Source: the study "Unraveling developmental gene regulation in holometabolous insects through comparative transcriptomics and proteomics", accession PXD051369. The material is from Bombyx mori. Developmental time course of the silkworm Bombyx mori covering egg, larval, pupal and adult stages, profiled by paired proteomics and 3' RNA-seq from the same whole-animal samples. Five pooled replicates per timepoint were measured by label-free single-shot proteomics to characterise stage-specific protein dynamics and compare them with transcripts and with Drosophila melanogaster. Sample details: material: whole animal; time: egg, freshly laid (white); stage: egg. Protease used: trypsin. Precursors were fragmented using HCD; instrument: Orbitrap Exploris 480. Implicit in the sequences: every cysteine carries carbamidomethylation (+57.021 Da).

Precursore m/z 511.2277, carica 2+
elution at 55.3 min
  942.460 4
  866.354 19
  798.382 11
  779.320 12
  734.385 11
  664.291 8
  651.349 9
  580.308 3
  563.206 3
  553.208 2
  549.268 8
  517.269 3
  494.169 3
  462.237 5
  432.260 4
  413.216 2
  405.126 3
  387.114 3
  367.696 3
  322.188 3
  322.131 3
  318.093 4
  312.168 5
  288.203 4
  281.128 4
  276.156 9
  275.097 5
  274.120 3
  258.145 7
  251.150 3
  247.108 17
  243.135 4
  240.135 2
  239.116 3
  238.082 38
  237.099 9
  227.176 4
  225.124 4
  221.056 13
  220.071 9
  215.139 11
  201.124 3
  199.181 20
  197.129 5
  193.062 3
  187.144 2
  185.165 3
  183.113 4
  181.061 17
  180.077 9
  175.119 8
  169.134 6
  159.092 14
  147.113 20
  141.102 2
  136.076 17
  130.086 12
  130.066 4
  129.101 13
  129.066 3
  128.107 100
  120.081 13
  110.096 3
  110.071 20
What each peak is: a1 at 128.107, y1-H2O at 129.101, y1-NH3 at 130.086, y1 at 147.113, imm(W) at 159.092, a2 at 215.139, b2-H2O at 225.124, b2 at 243.135, y2-H2O at 258.145, int(SW) at 274.120, y2 at 276.156, int(SDD) at 318.093, int(SDDS) at 405.126, y3 at 462.237, y4 at 549.268, y5 at 664.291, y6 at 779.320, y7 at 866.354
Possible peptides: {"[Acetyl]-LSDDSWEK": 0.90}
Monoisotopic mass: 1020.4400 Da | Error: +0.8 ppm | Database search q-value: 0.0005 | From protein: Ferritin (732949, Q1HQ02) | Location: 94-101 | Organism: Bombyx mori | Order not shown by the fragments: none